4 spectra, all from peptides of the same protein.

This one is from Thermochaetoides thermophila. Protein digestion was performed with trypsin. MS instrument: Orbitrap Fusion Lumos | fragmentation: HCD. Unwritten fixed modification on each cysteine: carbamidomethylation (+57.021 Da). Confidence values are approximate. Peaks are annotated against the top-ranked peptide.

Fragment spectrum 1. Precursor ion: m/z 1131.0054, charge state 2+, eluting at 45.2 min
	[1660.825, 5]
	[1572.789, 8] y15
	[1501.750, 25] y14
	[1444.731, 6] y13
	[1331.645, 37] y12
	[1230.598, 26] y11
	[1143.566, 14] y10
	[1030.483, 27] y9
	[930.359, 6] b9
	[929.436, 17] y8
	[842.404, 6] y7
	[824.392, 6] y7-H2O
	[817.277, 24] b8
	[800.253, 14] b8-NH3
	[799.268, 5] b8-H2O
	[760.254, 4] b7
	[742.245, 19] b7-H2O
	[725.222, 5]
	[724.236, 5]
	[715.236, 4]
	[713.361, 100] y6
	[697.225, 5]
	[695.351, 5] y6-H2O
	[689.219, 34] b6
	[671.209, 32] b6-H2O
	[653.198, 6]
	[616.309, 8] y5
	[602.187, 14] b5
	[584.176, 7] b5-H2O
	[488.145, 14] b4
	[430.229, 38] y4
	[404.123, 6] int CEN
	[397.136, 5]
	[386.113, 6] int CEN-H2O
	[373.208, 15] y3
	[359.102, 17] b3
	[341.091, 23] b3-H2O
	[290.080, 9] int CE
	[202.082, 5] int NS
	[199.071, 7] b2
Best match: [-17.0265]-QSCENSAGLTSLTSEPWGPEK (firm)

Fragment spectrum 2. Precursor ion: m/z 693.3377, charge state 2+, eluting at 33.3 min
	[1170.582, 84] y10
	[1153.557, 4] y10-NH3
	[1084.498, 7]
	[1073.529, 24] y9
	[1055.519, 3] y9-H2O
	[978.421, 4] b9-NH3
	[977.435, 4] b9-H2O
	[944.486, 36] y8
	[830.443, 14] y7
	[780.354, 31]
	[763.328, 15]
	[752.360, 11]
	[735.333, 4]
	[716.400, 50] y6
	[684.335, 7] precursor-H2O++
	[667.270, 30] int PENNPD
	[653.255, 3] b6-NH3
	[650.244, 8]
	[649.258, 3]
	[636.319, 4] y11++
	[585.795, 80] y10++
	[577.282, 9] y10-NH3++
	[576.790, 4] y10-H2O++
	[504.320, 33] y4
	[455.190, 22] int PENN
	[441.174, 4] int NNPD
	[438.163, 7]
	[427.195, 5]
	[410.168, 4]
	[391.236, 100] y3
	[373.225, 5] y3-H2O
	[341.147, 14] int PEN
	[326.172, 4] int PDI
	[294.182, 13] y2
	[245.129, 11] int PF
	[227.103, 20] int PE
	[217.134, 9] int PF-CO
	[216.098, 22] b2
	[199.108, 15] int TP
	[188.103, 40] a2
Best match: NTPENNPDIPFK (firm)

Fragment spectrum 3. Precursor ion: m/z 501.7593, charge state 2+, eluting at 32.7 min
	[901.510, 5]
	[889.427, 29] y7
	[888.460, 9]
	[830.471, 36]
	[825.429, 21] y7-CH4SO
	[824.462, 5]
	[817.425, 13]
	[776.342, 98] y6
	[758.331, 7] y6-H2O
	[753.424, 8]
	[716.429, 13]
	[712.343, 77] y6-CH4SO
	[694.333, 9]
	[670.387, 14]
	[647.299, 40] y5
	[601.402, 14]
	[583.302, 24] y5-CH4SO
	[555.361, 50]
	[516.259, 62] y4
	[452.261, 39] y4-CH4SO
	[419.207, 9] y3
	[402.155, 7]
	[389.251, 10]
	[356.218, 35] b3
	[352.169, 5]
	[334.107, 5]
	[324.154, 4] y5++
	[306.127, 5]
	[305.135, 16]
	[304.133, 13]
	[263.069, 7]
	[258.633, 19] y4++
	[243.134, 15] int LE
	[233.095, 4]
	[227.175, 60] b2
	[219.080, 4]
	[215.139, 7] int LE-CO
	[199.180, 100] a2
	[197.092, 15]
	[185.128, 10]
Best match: ILEMPPM[+15.9949]R (firm)

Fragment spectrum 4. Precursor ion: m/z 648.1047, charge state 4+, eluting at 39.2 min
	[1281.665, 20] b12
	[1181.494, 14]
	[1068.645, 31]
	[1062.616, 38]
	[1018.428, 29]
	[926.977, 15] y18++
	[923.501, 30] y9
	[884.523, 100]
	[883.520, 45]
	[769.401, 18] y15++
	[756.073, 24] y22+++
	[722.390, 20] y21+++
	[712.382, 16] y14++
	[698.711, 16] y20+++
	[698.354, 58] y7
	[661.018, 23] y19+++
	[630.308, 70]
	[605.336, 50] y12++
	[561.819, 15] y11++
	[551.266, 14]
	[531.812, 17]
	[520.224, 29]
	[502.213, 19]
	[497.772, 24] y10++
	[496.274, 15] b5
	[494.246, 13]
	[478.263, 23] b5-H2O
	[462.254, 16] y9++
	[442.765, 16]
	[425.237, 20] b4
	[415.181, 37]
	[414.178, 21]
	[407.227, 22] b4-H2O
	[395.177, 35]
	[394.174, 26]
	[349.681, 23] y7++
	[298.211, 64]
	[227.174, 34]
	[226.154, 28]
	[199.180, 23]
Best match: [-17.0265]-QVLTALKESVNDVSKAPKPGPQSGR (firm)

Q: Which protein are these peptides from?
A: Uncharacterized protein (CTHT_0052320, G0SDM6, Chaetomium thermophilum).

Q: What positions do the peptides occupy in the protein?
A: NTPENNPDIPFK (106-117), ILEMPPMR (167-174), QVLTALKESVNDVSKAPKPGPQSGR (268-292), QSCENSAGLTSLTSEPWGPEK (293-313).

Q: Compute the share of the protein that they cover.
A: Residue count: 66 covered of 318 total (21%).